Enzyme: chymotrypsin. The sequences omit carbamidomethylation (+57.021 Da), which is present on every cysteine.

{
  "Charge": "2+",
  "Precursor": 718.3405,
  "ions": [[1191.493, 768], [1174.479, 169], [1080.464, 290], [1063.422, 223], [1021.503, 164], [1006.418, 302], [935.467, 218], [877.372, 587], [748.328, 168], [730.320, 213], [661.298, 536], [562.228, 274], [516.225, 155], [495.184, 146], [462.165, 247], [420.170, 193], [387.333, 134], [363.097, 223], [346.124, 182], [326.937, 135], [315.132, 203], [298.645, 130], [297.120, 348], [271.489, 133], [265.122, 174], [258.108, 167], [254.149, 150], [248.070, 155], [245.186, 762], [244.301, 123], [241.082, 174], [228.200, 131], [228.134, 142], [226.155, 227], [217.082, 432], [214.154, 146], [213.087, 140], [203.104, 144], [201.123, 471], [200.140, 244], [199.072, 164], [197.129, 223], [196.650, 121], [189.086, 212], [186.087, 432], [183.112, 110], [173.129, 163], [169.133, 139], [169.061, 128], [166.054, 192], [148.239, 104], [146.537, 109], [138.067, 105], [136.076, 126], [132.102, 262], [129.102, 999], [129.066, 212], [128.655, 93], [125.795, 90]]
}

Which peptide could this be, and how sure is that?
AKSCDVSEEGQLL
Confidence: very high, 99%

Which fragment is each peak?
b11 = 1191.49, y2 = 245.19, b8 = 877.37, b6 = 661.30, EGQ-18 internal = 297.12, b9 = 1006.42, b5 = 562.23, y1 = 132.10, SCDV internal = 462.17, b2 = 200.14, SCD internal = 363.10, b7-18 = 730.32, EGQ internal = 315.13, SEE internal = 346.12, b7 = 748.33, b2-17 = 183.11